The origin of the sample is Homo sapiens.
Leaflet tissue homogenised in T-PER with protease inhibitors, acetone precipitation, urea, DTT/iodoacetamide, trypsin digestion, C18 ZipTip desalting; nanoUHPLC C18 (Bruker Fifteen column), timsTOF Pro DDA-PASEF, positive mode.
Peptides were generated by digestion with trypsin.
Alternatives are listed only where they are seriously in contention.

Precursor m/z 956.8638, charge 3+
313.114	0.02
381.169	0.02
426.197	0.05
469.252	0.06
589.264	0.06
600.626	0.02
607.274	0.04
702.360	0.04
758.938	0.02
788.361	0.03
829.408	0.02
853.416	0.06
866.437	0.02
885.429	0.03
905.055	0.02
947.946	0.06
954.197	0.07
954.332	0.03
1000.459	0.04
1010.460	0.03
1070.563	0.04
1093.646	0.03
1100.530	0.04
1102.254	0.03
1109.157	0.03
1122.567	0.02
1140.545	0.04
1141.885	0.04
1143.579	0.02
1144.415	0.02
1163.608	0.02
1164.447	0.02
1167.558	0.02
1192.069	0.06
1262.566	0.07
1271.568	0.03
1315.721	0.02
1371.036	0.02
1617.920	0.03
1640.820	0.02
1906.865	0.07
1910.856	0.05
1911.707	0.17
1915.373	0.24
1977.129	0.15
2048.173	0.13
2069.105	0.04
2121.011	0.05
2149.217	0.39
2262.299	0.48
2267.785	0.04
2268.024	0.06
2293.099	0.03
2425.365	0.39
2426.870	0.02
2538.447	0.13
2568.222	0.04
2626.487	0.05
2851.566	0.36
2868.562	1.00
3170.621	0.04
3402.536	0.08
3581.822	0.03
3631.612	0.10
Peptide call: ENSLYLTAFTVIGIRKAFDIC[+57.0215]PLVK
Confidence: high, 90%
Modifications: carbamidomethylation on C21; Formula: C133H214N32O36S; Theoretical neutral mass: 2867.5619 Da; Error: +2.7 ppm; Share of listed intensity explained: 53%; Organism: Homo sapiens; Precursor neutral mass: 2867.570 Da
What each peak is: 313.114 is b3-H2O | 426.197 is b4-H2O | 589.264 is b5-H2O | 607.274 is b5 | 758.938 is y13²⁺ | 1070.563 is b19²⁺ | 1140.545 is b10 | 1977.129 is y17 | 2048.173 is y18 | 2149.217 is y19 | 2262.299 is y20 | 2425.365 is y21 | 2538.447 is y22 | 2868.562 is p